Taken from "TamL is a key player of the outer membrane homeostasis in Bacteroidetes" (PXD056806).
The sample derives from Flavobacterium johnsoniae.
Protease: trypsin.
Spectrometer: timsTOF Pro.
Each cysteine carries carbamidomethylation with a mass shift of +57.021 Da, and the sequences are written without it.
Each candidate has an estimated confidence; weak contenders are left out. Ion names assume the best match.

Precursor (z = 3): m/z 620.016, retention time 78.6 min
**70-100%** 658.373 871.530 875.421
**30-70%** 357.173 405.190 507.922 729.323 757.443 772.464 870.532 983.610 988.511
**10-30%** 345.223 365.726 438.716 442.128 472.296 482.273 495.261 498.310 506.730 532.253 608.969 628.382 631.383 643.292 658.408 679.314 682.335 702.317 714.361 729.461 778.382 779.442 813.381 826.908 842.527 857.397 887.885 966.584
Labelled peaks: 472.296 is b4 | 498.310 is int LVWV | 658.373 is b5 | 757.443 is b6 | 778.382 is y7 | 870.532 is b7 | 875.421 is y8 | 966.584 is b8-NH3 | 983.610 is b8 | 988.511 is y9
Top hit: KMLVWVILPPNFDASK
Match probability: 90%
Alternatives: none in contention
Formula: C89H140N20O21S
Calculated mass: 1857.0223 Da
Bonds covered: 6 of 15
Precursor neutral mass: 1857.026 Da